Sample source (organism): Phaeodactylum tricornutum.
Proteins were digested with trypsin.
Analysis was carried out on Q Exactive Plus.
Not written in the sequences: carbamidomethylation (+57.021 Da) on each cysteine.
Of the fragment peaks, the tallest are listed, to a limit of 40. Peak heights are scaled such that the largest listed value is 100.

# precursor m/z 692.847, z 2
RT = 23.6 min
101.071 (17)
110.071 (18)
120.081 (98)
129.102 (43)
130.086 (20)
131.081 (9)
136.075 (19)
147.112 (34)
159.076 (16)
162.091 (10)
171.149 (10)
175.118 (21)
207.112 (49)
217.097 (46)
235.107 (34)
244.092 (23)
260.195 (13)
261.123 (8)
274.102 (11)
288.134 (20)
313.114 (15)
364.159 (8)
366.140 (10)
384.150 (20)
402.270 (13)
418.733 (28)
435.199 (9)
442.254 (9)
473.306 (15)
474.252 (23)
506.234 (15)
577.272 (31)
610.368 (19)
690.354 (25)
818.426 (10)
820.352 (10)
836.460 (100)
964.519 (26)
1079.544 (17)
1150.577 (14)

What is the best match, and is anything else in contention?
FSADGAPEHAAALK (99%)

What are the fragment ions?
147.11: y1+, 260.20: y2+, 402.27: y4+, 473.31: y5+, 610.37: y6+, 836.46: y8+, 418.73: y8++, 964.52: y10+, 1079.54: y11+, 1150.58: y12+, 235.11: b2+, 129.10: y1-H2O+, 130.09: y1-NH3+, 474.25: y10-NH3++, 217.10: b2-H2O+, 288.13: b3-H2O+, 207.11: a2+, 131.08: internal SA-CO, 159.08: internal SA, 244.09: internal ADG, 274.10: internal SAD, 364.16: internal PEH, 435.20: internal APEH, 506.23: internal PEHAA, 577.27: internal PEHAAA, 110.07: imm. H, 120.08: imm. F

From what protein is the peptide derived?
ENTH domain-containing protein (PTTT1_LOCUS24079, A0A8J9S9L4), residues 323 to 336.

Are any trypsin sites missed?
No missed sites.

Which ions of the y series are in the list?
y1, y2, y4, y5, y6, y8, y10, y11 and y12.

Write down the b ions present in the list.
b2.